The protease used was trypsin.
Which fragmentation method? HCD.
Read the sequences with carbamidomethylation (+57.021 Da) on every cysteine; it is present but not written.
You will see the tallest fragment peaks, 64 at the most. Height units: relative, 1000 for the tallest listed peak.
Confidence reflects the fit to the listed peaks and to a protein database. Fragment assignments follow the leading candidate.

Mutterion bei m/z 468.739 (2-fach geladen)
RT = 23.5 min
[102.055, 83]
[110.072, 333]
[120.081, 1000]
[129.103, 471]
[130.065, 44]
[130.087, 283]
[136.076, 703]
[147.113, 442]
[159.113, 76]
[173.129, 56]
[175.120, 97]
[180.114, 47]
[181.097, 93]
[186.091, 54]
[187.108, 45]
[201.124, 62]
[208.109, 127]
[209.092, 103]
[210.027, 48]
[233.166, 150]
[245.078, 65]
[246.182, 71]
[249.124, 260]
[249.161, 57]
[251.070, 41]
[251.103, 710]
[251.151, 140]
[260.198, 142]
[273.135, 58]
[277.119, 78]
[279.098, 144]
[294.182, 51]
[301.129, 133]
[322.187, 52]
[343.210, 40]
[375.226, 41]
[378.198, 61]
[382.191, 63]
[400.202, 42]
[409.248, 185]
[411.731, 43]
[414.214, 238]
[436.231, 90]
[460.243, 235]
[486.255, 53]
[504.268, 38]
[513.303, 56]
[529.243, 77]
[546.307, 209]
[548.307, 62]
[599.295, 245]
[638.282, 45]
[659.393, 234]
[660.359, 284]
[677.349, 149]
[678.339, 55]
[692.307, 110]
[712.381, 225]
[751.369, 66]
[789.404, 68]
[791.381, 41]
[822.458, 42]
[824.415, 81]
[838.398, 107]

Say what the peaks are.
y1 +K = 147.113, y2 +L = 260.198, y3 +D = 375.226, y4 +E = 504.268, y6 +GV = 660.359, y7 +E = 789.404, b2 +FE = 277.119, y1-H2O = 129.103, y1-NH3 = 130.087, y4-H2O = 486.255, a2 = 249.124, immonium E = 102.055, immonium F = 120.081

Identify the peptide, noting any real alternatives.
1) FEGVEDLK | 99%

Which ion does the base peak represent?
The peak at m/z 120.081 comes from immonium F, that is, the immonium ion of phenylalanine.

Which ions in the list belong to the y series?
y1, y2, y3, y4, y6 and y7.

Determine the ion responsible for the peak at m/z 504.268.
m/z 504.268 is due to y4, that is, the last 4 residues (EDLK), charge 1+.

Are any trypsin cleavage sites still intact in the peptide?
Count: 0.